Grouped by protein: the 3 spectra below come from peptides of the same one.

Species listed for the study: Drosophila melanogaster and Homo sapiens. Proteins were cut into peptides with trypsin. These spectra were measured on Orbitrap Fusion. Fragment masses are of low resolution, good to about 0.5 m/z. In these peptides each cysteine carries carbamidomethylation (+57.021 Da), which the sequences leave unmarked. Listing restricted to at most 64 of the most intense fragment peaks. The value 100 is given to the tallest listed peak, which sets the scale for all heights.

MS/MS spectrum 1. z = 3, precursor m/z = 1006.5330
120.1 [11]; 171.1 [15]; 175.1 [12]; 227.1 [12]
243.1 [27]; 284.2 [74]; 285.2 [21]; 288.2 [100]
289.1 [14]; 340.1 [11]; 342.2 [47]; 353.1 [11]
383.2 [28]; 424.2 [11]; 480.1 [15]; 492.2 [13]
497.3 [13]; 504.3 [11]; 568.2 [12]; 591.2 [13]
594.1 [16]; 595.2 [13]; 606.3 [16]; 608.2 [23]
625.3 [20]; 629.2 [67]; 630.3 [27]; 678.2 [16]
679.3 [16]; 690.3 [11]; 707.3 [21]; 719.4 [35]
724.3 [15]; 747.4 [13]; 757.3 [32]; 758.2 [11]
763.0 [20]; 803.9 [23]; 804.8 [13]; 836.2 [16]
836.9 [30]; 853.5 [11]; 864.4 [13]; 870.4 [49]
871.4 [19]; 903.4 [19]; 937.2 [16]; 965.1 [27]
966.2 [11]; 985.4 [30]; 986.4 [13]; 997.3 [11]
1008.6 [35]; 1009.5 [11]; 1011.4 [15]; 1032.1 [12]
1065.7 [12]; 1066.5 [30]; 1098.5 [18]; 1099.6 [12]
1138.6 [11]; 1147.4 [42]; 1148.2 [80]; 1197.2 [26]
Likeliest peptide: LHIQNPSFSQINNLVSTIM[+15.9949]SVSTTTLR (confident, 99%)
Fragment ions:
  288.2 y2
  803.9 b14^2
  763.0 y14^2
  606.3 b5
  678.2 y6
  1011.4 y9
  591.2 y5
  747.4 b13^2
  492.2 b4
  864.4 y8
  175.1 y1
  690.3 b12^2
  853.5 b15^2
  120.1 Imm-F

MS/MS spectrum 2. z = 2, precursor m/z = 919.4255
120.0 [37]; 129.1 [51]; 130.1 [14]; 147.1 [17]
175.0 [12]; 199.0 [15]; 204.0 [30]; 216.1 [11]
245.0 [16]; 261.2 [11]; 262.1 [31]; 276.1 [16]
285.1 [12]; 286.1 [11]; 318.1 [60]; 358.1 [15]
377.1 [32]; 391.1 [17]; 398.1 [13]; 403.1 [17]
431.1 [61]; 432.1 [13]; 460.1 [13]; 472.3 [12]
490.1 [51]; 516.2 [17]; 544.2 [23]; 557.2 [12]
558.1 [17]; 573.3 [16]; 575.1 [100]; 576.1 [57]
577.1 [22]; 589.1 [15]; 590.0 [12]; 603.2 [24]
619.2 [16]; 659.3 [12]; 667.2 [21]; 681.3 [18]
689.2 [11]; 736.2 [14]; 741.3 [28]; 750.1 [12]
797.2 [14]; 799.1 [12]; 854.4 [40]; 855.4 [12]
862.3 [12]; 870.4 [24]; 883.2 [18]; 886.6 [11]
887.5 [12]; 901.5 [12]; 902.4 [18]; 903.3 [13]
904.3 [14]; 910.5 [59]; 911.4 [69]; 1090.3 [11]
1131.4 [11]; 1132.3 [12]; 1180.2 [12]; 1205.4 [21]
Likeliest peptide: EDIFKDDLNELDESR (confident, 99%)
Fragment ions:
  911.4 precursor-NH3^2
  910.5 precursor-H2O^2
  120.0 Imm-F
  262.1 y2
  603.2 y10^2
  1205.4 y10
  667.2 y11^2 or b11^2
  391.1 y3
  245.0 b2
  619.2 y5
  358.1 b3
  862.3 y7
  175.0 y1
  1090.3 y9 or b9

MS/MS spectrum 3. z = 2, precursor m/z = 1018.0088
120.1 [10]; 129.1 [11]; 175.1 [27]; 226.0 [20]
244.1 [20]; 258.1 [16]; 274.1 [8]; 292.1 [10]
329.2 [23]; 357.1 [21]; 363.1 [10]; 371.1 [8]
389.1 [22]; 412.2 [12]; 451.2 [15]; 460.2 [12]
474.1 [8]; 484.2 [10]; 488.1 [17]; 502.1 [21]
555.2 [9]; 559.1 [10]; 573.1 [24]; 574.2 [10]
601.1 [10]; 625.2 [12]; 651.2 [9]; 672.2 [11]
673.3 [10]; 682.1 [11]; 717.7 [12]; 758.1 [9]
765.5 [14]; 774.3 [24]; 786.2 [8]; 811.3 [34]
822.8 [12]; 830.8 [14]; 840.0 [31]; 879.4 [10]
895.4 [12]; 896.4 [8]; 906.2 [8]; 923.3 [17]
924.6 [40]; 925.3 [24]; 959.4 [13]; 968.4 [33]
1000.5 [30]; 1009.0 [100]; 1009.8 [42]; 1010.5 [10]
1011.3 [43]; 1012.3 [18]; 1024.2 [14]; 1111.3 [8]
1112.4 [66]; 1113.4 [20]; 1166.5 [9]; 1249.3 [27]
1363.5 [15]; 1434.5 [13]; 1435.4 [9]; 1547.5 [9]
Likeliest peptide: VSGLMLANHTSICSLFER (confident, 99%)
Fragment ions:
  1009.0 precursor-H2O^2
  1112.4 y9
  1011.3 y8
  924.6 y7
  811.3 y6
  968.4 y17^2
  840.0 y14^2
  1249.3 y10
  175.1 y1
  573.1 a6
  774.3 y13^2
  329.2 a4
  357.1 b4
  226.0 b3-H2O
  244.1 b3
  1113.4 y9 M+1
  1012.3 y8 M+1
  923.3 b9
  488.1 b5
  1363.5 y11
  451.2 y3
  1024.2 b10
  1434.5 y12
  460.2 a5
  625.2 y10^2
  717.7 y12^2
  672.2 b7
  120.1 Imm-F
  601.1 b6
  651.2 y5
  1547.5 y13
  1435.4 y12 M+1
  786.2 b8
  1111.3 b11

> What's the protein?
Tubulin gamma-1 chain (gammaTub23C, P23257, Drosophila melanogaster).

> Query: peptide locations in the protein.
LHIQNPSFSQINNLVSTIMSVSTTTLR (218-244), VSGLMLANHTSICSLFER (378-395), EDIFKDDLNELDESR (416-430).

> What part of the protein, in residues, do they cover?
Residue count: 60 covered of 475 total (13%).